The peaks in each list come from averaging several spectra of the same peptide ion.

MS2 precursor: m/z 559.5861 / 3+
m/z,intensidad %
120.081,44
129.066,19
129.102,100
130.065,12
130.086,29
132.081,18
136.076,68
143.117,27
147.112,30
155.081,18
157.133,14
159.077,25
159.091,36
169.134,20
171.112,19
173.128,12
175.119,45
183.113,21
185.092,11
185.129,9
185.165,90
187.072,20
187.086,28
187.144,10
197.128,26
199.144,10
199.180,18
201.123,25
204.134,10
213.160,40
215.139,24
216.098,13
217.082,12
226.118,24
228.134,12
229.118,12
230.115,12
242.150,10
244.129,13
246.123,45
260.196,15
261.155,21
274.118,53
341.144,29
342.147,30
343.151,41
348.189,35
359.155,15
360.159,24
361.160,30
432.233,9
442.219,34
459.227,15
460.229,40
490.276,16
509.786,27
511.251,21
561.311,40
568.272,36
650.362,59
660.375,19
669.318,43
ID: LVSWYDN(deam)ETGYSNK - secure
Modified residues: deamidation on N7 | Elemental formula: C75H105N17O27 | Bonds covered: 7 of 13 | Protein's organism: Escherichia coli | Order taken from the database: L1-V2, S3-E8
Peak labels:
  129.10 y1-H2O+
  130.09 y1-NH3+
  136.08 immonium Y
  147.11 y1+
  159.09 immonium W
  185.17 a2+
  213.16 b2+
  244.13 y2-NH3+
  261.16 y2+
  348.19 y3+
  511.25 y4+
  568.27 y5+
  669.32 y6+

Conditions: The material is from Escherichia coli. Note that fragmentation was by HCD.